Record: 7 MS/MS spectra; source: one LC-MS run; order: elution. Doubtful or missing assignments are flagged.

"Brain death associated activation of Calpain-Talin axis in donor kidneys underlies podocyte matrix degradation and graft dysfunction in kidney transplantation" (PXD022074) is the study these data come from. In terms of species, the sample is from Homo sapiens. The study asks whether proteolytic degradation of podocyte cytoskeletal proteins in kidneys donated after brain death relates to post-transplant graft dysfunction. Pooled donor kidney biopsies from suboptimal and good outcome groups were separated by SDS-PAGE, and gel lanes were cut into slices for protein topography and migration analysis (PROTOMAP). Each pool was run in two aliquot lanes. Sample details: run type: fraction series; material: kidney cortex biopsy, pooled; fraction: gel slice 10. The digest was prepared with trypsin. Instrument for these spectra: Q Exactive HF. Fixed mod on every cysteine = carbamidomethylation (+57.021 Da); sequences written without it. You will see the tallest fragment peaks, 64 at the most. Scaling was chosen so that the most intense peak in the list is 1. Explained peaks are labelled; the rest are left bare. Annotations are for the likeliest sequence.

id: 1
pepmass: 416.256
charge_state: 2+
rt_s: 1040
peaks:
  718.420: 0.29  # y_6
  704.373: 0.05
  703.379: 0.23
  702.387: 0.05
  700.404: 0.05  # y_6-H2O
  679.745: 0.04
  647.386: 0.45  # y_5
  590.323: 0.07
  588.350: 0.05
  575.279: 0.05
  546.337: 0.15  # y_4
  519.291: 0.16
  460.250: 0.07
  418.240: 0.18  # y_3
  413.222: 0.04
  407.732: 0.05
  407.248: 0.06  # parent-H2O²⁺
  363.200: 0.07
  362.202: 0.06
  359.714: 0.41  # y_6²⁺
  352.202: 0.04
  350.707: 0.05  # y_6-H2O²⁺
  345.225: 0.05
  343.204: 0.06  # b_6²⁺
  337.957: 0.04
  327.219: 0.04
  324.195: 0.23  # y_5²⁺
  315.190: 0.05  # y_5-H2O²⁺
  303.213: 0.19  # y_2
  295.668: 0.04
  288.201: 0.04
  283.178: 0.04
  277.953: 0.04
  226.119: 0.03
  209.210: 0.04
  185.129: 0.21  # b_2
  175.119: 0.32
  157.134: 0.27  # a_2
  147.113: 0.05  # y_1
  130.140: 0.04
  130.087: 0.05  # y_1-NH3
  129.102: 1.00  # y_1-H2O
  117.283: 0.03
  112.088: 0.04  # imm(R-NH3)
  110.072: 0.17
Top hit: IATKDRK, secure
Modified residues: none
Elemental formula: C35H66N12O11
Intensity explained: 66%
Backbone bonds with an ion: 6 of 6
Protein: Trifunctional enzyme subunit alpha, mitochondrial (HADHA, P40939)
Protein positions: 160-166
Stretches of unproven order: none

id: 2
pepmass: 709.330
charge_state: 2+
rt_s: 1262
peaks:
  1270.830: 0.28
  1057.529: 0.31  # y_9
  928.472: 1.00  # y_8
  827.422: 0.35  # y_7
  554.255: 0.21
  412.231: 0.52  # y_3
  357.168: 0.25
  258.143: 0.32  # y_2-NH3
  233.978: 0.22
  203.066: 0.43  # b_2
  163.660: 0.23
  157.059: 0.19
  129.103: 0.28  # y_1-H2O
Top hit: SDGTETSTNLHQK, probable
Modified residues: none
Elemental formula: C56H92N18O25
Intensity explained: 70%
Backbone bonds with an ion: 5 of 12
Protein: Prolyl endopeptidase (PREP, P48147)
Protein positions: 197-209
Stretches of unproven order: S1-D2, G3-T4, S7-L10, H11-K13

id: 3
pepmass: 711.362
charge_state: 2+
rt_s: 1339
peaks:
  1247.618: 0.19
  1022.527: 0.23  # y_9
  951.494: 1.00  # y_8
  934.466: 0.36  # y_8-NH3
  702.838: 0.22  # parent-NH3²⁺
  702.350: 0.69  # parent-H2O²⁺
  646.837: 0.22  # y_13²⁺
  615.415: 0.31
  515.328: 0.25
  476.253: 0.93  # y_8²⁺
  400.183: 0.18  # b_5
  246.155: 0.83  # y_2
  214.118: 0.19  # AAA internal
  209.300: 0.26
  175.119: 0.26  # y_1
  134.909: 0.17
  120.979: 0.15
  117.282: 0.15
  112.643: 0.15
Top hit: EGAAAAPPPEREAR, probable
Modified residues: none
Elemental formula: C59H96N20O21
Intensity explained: 76%
Backbone bonds with an ion: 5 of 13
Protein: Endoplasmic reticulum metallopeptidase 1 (ERMP1, Q7Z2K6)
Protein positions: 21-34
Stretches of unproven order: G2-A5, P7-E12

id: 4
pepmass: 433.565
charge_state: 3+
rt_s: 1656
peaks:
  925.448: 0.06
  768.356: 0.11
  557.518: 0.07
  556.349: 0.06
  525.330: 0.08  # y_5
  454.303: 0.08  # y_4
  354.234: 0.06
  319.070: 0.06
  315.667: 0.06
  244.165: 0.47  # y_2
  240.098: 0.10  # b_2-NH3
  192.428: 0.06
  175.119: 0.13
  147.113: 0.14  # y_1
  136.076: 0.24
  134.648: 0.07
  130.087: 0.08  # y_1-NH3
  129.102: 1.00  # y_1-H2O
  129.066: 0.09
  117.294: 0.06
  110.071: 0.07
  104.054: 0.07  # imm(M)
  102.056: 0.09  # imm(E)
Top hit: QQMEEKAPLPK, probable
Modified residues: none
Elemental formula: C56H95N15O18S
Intensity explained: 64%
Backbone bonds with an ion: 4 of 10
Protein: Actin-histidine N-methyltransferase (SETD3, Q86TU7)
Protein positions: 491-501
Stretches of unproven order: Q1-K6, P8-L9

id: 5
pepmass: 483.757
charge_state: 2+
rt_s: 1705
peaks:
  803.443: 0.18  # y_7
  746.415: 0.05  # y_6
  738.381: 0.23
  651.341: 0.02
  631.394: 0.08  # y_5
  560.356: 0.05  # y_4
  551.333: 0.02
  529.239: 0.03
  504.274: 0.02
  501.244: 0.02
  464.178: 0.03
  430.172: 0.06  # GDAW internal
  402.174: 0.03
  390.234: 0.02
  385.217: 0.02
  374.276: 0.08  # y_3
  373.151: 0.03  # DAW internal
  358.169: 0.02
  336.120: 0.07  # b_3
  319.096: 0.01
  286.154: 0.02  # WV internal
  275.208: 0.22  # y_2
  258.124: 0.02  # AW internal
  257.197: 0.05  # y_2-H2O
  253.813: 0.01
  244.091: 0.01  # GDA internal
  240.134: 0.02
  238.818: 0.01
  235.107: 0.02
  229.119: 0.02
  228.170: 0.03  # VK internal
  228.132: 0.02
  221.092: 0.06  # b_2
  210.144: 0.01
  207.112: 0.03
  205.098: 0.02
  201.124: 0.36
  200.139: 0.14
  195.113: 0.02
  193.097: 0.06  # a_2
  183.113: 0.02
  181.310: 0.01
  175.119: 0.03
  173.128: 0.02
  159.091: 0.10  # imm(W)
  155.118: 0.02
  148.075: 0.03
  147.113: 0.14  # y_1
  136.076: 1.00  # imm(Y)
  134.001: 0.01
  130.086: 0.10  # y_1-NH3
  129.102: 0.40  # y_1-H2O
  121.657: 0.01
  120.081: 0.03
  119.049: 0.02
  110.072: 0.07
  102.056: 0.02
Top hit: YGDAWVKK, secure
Modified residues: none
Elemental formula: C46H67N11O12
Intensity explained: 66%
Backbone bonds with an ion: 7 of 7
Protein: Acetyl-coenzyme A synthetase 2-like, mitochondrial (ACSS1, Q9NUB1)
Protein positions: 397-404
Stretches of unproven order: none

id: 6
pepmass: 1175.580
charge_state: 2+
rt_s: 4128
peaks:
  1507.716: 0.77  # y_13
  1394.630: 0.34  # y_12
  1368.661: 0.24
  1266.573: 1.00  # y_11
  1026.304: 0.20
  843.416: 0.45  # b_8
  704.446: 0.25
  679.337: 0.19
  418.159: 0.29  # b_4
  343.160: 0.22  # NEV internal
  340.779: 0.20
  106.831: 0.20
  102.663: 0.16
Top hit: SSNEVLNVIQGNTTVDELMMR, probable
Modified residues: none
Elemental formula: C96H164N28O36S2
Intensity explained: 68%
Backbone bonds with an ion: 4 of 20
Protein: FAS-associated factor 1 (FAF1, Q9UNN5)
Protein positions: 459-479
Stretches of unproven order: S1-E4, V5-V8, G11-R21

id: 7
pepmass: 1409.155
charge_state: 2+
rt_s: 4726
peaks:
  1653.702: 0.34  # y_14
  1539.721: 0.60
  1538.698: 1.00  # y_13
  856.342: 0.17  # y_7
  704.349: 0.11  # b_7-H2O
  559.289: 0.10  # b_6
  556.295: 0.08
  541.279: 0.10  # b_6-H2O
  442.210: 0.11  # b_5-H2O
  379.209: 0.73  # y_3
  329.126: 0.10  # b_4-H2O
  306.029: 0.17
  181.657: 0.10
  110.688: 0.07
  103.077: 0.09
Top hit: AMGSIVYVTEIDPICALQACMDGFR, uncertain